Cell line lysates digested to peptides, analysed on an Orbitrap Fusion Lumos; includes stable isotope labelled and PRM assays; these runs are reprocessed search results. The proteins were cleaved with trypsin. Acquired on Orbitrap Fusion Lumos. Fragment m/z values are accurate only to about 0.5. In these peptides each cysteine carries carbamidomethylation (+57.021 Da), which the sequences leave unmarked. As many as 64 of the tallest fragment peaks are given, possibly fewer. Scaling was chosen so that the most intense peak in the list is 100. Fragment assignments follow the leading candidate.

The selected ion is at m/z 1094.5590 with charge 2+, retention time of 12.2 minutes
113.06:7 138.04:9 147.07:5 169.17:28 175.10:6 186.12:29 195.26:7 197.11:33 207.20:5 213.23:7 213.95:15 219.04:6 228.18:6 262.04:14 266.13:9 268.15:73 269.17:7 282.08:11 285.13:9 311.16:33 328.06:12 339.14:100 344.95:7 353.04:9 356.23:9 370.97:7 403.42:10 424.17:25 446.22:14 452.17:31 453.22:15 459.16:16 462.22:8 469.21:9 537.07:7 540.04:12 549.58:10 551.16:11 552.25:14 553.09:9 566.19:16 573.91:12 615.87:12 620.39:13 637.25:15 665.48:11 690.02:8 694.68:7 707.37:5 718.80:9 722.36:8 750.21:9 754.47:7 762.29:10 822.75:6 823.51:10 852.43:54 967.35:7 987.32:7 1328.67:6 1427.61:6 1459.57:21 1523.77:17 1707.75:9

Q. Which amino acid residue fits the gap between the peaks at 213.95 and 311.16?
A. Gap of 97.21 observed, consistent with residue mass 97.05 for proline (P).

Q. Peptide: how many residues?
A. It contains 20 residues.

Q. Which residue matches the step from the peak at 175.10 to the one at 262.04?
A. Subtraction gives 86.94, which matches the residue mass of serine (S) (87.03).

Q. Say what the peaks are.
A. y1 175.10, a2 186.12, b2-NH3 197.11, b2 213.95, y2 262.04, b3 311.16, y4 462.22, b6 552.25, a7 637.25, b7 665.48, y6 722.36, b8 or y13 2+ 762.29, y7 823.51, y13 1523.77, y15 1707.75

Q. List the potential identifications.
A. NVPVAALPVTQQM(ox)TEMSISR
Confidence: 0.98

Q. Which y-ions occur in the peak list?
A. y1, y2, y4, y6, y7, y13 and y15.

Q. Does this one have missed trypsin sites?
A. Missed cleavages: none.